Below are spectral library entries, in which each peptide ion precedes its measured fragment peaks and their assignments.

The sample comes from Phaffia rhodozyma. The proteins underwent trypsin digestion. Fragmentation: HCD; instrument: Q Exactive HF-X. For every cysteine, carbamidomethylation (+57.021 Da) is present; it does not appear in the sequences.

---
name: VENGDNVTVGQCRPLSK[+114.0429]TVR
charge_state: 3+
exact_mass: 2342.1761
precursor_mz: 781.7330
ms2:
  172.072: 58  # internal NG
  175.119: 137  # y1
  183.113: 47
  199.992: 48
  201.123: 504  # a2
  216.948: 46
  220.093: 45
  225.811: 55
  226.083: 50
  226.229: 51
  229.118: 427  # b2
  256.863: 48
  257.431: 54
  268.129: 56
  287.099: 50  # internal NGD
  294.923: 50
  295.060: 46
  302.305: 48
  342.116: 45
  343.161: 82  # b3
  383.230: 92
  407.166: 65
  415.182: 356
  425.177: 64
  471.231: 146
  553.321: 45
  575.286: 56
  585.251: 623
  590.275: 46
  612.226: 47  # b6-NH3
  615.841: 66  # y9²⁺
  679.870: 46  # y10²⁺
  708.380: 488  # y11²⁺
  757.913: 307  # y12²⁺
  764.369: 70
  772.875: 138
  800.427: 54
  808.438: 1000  # y13²⁺
  857.973: 263  # y14²⁺
  914.994: 352  # y15²⁺
  951.500: 188
  972.507: 179  # y16²⁺
  979.496: 634
  993.005: 56
  1001.018: 329  # y17²⁺
  1024.489: 128
  1048.485: 61
  1049.528: 103  # y18-NH3²⁺
  1058.039: 694  # y18²⁺
  1093.518: 66
  1114.055: 131  # y19-NH3²⁺
  1122.556: 99  # y19²⁺
  1128.048: 128
  1138.572: 89
  1149.566: 137
  1181.213: 44
  1604.446: 47
  2308.461: 57
  2310.048: 54
  2311.342: 48
  2313.007: 52
  2314.685: 45
  2316.017: 56
  2317.743: 46
Assignment confidence: 99%

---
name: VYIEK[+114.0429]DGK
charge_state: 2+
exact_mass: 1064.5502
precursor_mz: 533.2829
ms2:
  110.072: 32
  120.081: 38
  129.102: 125  # y1-H2O
  130.087: 36  # y1-NH3
  136.076: 701  # immonium Y
  147.113: 85  # y1
  149.045: 57
  155.082: 38
  167.056: 151
  173.092: 30
  173.128: 140
  175.119: 78
  183.149: 39
  185.092: 33
  201.123: 67
  204.134: 98  # y2
  218.150: 145
  221.084: 93
  225.043: 203
  235.144: 1000  # a2
  239.095: 440
  244.129: 30
  249.160: 117  # internal YI-CO
  257.425: 30
  260.197: 57
  263.139: 456  # b2
  274.121: 73
  277.155: 28  # internal YI
  288.134: 33
  299.062: 151
  299.139: 45
  316.165: 69
  319.161: 138  # y3
  357.176: 33
  358.172: 69  # internal K[+114.0429]D
  363.178: 35
  369.122: 32
  372.188: 32  # internal EK[+114.0429]
  387.204: 70
  402.215: 98  # y6²⁺
  402.244: 31
  402.347: 29
  420.225: 31
  432.772: 32
  483.746: 30  # y7²⁺
  485.271: 58  # internal IEK[+114.0429]
  487.215: 39  # internal EK[+114.0429]D
  487.269: 65
  515.301: 92
  561.299: 267  # y4
  600.301: 75  # internal IEK[+114.0429]D
  672.330: 117  # y5-H2O
  690.341: 415  # y5
  695.276: 29
  696.281: 47
  708.341: 39
  712.875: 34
  714.960: 29
  746.405: 28
  785.414: 50  # y6-H2O
  803.426: 792  # y6
  865.381: 82
  902.030: 30
  966.490: 249  # y7
Assignment confidence: 99%

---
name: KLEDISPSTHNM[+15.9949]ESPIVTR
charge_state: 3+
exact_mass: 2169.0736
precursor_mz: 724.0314
ms2:
  110.072: 335  # immonium H
  129.102: 1000
  136.076: 158
  141.066: 121
  175.119: 460  # y1
  186.087: 192
  197.165: 155
  215.139: 99
  242.186: 158  # b2
  246.157: 230
  251.150: 117
  307.122: 158
  325.161: 126
  353.156: 291  # internal THN
  358.161: 122  # internal LED
  359.240: 185
  361.226: 98
  369.224: 436
  477.251: 140  # b9-H2O²⁺
  478.255: 181
  486.256: 169  # b4
  496.300: 140
  508.293: 113
  509.297: 121
  510.300: 139
  516.221: 117
  550.330: 107
  553.320: 486
  577.326: 179
  578.328: 264
  585.370: 177  # y5
  600.294: 159  # y10²⁺
  611.806: 168  # b11²⁺
  616.314: 187
  652.388: 178
  672.404: 203  # y6
  697.023: 130
  702.697: 317  # prec-CH4SO³⁺
  710.860: 170  # y13-CH4SO²⁺
  718.360: 228  # prec-NH3³⁺
  742.862: 354  # y13²⁺
  754.375: 142  # y14-CH4SO²⁺
  786.377: 230  # y14²⁺
  786.877: 272  # y14²⁺ 13C
  801.443: 111  # y7
  842.918: 128  # y15²⁺
  868.427: 118
  884.480: 104  # y8-CH4SO
  900.432: 174  # y16²⁺
  904.819: 114
  931.498: 336
  932.953: 122  # y17-CH4SO²⁺
  948.477: 110  # y8
  964.956: 258  # y17²⁺
  971.502: 135  # b9
  989.496: 112  # y18-CH4SO²⁺
  998.523: 220  # y9-CH4SO
  1021.494: 223  # y18²⁺
  1062.522: 124  # y9
  1094.561: 284
  1177.643: 115
  1181.010: 106
  1607.687: 113
  1608.515: 131
Assignment confidence: 99%